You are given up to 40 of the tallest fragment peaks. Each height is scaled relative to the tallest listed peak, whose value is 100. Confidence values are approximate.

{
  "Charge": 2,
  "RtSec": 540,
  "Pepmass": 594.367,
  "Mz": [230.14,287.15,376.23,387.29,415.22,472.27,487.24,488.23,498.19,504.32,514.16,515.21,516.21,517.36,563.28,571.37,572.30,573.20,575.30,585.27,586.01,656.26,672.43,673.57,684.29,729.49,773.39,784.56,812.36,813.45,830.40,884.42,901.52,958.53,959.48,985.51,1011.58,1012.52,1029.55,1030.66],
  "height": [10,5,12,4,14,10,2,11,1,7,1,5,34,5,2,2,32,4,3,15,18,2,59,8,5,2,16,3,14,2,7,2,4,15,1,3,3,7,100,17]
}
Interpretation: [TMT6plex]-GQTPAQK[TMT6plex]
Match probability: 0.99
Modifications: a TMT 6/10/11-plex tag on the N-terminus and a TMT 6/10/11-plex tag on K7; Molecular formula: C46[13C]8H92N12[15N]2O15; Calculated mass: 1186.7076 Da; Cleavages seen: 6 of 6; Protein match: Lipopolysaccharide export system protein LptA (lptA, P0ADV3); Measured neutral mass: 1186.719 Da
Assigned peaks: 376.23: y1+ | 504.32: y2+ | 575.30: y3+ | 672.43: y4+ | 773.39: y5+ | 901.52: y6+ | 287.15: b1+ | 415.22: b2+ | 516.21: b3+ | 684.29: b5+ | 812.36: b6+ | 487.24: y2-NH3+ | 884.42: y6-NH3+ | 488.23: a3+ | 585.27: precursor-H2O++ | 517.36: b3+ iso1 | 673.57: y4+ iso1 | 813.45: b6+ iso1

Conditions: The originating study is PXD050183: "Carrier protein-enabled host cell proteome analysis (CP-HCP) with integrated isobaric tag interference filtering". The sample comes from Escherichia coli. The sample: strain: DH5-alpha; material: cell lysate digest; medium: LB broth. The sample was digested using trypsin. The fragmentation method was CID, and the measurements were made on Orbitrap Fusion. Fragment masses are of low resolution, good to about 0.5 m/z.